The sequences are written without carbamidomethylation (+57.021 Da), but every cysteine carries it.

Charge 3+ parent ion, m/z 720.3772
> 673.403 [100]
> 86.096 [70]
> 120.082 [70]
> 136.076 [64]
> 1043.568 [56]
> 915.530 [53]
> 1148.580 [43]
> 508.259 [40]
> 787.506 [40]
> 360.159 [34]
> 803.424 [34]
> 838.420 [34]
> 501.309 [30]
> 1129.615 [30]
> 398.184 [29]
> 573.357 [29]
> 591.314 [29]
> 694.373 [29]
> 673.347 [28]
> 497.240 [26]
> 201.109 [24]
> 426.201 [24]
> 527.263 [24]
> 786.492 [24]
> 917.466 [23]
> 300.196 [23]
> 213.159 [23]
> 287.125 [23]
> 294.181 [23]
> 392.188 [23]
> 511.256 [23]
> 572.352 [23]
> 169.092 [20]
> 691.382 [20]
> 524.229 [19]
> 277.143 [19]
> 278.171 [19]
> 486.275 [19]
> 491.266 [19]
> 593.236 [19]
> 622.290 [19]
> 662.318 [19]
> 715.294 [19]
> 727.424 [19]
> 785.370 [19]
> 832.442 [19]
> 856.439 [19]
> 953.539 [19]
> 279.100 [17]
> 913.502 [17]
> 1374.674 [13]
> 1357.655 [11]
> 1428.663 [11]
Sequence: LVSFYLETYGAELTANVLR
Confidence: 90%
PTMs: none; Monoisotopic mass: 2158.1310 Da; Precursor error: -9.8 ppm; Intensity explained: 40%; Cleavages seen: 8 of 18; Protein's organism: Homo sapiens; Measured neutral mass: 2158.110 Da; Order not fixed by the main ion series: L1-V2, F4-Y9, G10-A11, N16-R19
Peak labels: y4 501.309, y5 572.352, y6 673.403, y7 786.492, y8 915.530, y10 1043.568, b2 213.159, b3 300.196, y5-NH3^2+ 278.171, VSFY internal 497.240, SFYL internal 511.256, imm L/I 86.096, imm F 120.082, imm Y 136.076

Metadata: This one is from Homo sapiens. The digesting enzyme was trypsin. Spectrometer: TripleTOF 5600.